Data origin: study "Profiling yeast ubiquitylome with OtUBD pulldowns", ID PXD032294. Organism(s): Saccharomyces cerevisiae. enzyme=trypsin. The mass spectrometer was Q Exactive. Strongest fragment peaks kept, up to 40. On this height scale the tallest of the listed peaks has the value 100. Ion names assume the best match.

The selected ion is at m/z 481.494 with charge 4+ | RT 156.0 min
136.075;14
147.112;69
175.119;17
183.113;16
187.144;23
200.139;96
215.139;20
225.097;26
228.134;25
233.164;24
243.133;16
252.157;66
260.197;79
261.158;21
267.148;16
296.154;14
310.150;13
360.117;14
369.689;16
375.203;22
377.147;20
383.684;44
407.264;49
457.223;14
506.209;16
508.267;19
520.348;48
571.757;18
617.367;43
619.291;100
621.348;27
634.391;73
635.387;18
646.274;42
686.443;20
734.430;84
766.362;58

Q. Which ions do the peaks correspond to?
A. b(6) = 619.29 | internal NL-CO = 200.14 | y(2) = 260.20 | y(5) = 634.39 | y(1) = 147.11 | b(7) = 766.36 | y(3) = 407.26 | y(4) = 520.35 | b(7)(2+) = 383.68 | y(5)-NH3 = 617.37 | b(2) = 225.10 | internal NL = 228.13 | internal LF-CO = 233.16 | internal FNL = 375.20 | internal LF = 261.16 | internal FND = 377.15 | b(10)(2+) = 571.76 | b(5) = 506.21 | b(8)(2+) = 457.22 | b(6)(2+) = 310.15

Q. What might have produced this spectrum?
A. SHSHGLFFNDFNLFLK (prob. 99%)

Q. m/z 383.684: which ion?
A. m/z 383.684 represents b(7)(2+), namely the first 7 residues (SHSHGLF), charge 2+.

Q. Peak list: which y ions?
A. y1, y2, y3, y4 and y5.

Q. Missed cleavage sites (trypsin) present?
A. Missed cleavages: none.